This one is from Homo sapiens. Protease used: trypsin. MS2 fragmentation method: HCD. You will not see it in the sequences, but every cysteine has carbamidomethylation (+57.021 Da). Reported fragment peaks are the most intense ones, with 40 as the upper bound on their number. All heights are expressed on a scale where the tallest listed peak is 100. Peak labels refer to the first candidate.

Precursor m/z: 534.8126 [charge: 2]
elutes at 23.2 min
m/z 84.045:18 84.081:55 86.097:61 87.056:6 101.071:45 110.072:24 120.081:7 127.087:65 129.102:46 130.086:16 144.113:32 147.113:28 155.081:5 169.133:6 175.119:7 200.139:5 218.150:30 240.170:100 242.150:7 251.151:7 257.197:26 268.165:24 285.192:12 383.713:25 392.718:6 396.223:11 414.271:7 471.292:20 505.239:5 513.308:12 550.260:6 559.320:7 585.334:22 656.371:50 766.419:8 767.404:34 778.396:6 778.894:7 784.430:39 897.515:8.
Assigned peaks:
147.113,y1 +K
218.150,y2 +A
414.271,y4 +PV
471.292,y5 +G
585.334,y6 +N
656.371,y7 +A
784.430,y8 +Q
392.718,y8++
897.515,y9 +L
285.192,b2 +[Carbamyl]-KL
129.102,y1-H2O
130.086,y1-NH3
200.139,y2-H2O
767.404,y8-NH3
268.165,b2-NH3
396.223,b3-NH3
144.113,a1
257.197,a2
127.087,int GP-CO
155.081,int GP
242.150,int LQ
84.045,immonium Q-NH3
84.081,immonium K-NH3
86.097,immonium L/I
87.056,immonium N
101.071,immonium Q
Match: [Carbamyl]-KLQANGPVAK
Confidence: confident
PTMs: carbamylation on the N-terminus
Chemical formula: C46H81N15O14
Error: +1.8 ppm
Share of listed intensity explained: 75%
Bonds covered: 8 of 9
Source protein: Nucleolar and coiled-body phosphoprotein 1 (NOLC1, Q14978)
Residues: 67-76
Precursor neutral mass: 1067.611 Da
Stretches of unproven order: P7-V8